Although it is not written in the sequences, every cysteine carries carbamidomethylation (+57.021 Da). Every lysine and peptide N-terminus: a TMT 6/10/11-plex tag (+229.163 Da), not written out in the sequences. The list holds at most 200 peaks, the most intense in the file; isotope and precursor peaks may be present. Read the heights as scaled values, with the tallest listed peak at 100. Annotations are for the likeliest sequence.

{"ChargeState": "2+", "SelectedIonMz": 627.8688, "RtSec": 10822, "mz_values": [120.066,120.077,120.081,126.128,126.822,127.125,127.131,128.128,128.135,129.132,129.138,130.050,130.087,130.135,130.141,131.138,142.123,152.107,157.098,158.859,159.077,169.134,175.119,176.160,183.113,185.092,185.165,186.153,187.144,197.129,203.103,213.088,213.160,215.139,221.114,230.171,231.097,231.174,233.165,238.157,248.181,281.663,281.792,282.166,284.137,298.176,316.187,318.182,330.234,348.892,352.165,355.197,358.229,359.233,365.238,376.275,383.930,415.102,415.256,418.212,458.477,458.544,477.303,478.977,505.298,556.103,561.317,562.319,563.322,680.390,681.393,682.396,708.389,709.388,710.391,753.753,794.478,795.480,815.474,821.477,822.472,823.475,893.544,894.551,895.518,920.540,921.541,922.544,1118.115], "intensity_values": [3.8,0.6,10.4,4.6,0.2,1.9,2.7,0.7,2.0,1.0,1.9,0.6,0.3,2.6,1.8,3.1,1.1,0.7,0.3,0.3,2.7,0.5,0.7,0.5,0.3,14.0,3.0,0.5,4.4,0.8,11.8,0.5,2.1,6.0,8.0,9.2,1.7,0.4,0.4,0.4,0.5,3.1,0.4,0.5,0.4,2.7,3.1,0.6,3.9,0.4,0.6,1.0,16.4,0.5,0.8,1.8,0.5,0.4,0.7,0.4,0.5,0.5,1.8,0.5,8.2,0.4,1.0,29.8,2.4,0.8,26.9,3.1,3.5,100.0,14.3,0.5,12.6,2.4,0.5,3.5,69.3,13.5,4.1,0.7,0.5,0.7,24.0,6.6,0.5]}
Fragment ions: b4 (709.388) | b5 (822.472) | b3 (562.319) | a4 (681.393) | b6 (921.541) | b1 (358.229) | b4 M+1 (710.391) | b5 M+1 (823.475) | a5 (794.478) | y2-H2O (203.103) | imm. F (120.081) | cleaved tag (230.171) | b2 (505.298) | y2 (221.114) | b6 M+1 (922.544) | int(LT) (215.139) | tag reporter (126.128) | int(LT-CO) (187.144) | a6 (893.544) | a1 (330.234) | y1 (120.066) | a4 M+1 (682.396) | tag reporter (131.138) | y3-H2O (316.187) | int(IV-CO) (185.165) | tag reporter (127.131) | tag reporter (130.135) | b3 M+1 (563.322) | a5 M+1 (795.480) | int(IV) (213.160) | tag reporter (128.135) | tag reporter (127.125) | tag reporter (129.138) | a2 (477.303) | tag reporter (130.141) | tag reporter (129.132) | int(LT-H2O) (197.129) | a6 M+1 (894.551) | y4-H2O (415.256) | tag reporter (128.128) | int(FGF) (352.165) | int(GFI) (318.182) | b1 M+1 (359.233) | cleaved tag M+1 (231.174)
Top hit: QFGFIVLTT (99%)
PTMs: only the fixed ones; Formula: C58[13C]4H96N11[15N]O15; Precursor mass error: +0.6 ppm; Cleavages seen: 8 of 8; Source protein: Small ribosomal subunit protein uS8 (RPS15A, P62244); Cleavage: one end was not made by the enzyme; Order taken from the database: none

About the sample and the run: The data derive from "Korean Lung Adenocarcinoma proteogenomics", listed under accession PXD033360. Organism of origin: Homo sapiens. Sample details: material: lung tissue; clinical group: never-smoker lung adenocarcinoma without EGFR or ALK alteration; extract: tryptic peptides, high-pH reversed-phase fraction, global proteome; fraction: 23. Peptides were generated by digestion with trypsin. Fragment spectra were generated by HCD and measured on Q Exactive.